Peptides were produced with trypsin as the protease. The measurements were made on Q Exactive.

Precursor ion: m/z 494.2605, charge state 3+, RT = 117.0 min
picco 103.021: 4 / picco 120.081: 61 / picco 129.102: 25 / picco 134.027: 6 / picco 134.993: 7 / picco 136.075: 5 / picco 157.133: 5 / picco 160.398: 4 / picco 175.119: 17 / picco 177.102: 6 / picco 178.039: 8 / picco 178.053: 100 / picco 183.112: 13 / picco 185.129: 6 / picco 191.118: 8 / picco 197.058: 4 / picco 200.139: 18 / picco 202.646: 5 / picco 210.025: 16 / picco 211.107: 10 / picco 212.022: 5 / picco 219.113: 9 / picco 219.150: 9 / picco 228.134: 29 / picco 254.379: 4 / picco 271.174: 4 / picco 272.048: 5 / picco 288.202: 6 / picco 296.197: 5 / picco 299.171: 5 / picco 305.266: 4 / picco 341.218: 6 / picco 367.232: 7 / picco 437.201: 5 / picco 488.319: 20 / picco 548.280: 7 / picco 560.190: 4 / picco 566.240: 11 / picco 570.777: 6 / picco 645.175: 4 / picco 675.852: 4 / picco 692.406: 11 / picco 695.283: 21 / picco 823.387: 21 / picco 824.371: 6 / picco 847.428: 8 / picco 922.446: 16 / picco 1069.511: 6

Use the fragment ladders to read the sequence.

Precursor at m/z 494.2605 and 3+, hence neutral mass 1479.760 Da.

The y ions, taken from the C-terminus, build up from water plus a proton (19.018):
y1 175.119: +156.101 = R
y3 437.201: +262.082 = possibly D + F, or D + M(+15.99), or M + M (order not shown)
y4 566.240: +129.039 = E
y5 695.283: +129.043 = E
y6 823.387: +128.104 = K
y7 922.446: +99.059 = V
y8 1069.511: +147.065 = F
How far from the last y ion to MH+? 411.26 = unidentified residues

In the b series, reading runs from the N-terminus and begins at a proton (1.007):
b2 228.134: +227.127 = possibly A + R, or L/I + N, or Q + V (order not shown)
b3 341.218: +113.084 = L/I

Across the two ladders, b 341.218 to the complement of y 1069.511: 71.05 = A

Result: [gap 227.127]LAFVKEE[gap 262.082]R, incomplete where a mass is shown. Read L as L or I.

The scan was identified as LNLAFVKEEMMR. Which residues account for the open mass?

The gap of 227.127 is LN, calculated 227.127.
The gap of 262.082 is MM, calculated 262.081.
Total: 1479.758 Da calculated, 1479.760 Da from the precursor.

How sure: very high, 99%
Fragment annotation:
  120.081 imm F
  175.119 y1
  200.139 a2
  211.107 b2-NH3
  228.134 b2
  299.171 internal NLA
  341.218 b3
  437.201 y3
  566.240 y4
  570.777 y9²⁺
  695.283 y5
  823.387 y6
  922.446 y7
  1069.511 y8
Further peaks fit a co-eluting peptide: IYRDIEGFSLLR, 3+, precursor 494.61. Ions: y2 288.202, y4 488.319, b4 548.280, y6 692.406, b7 847.428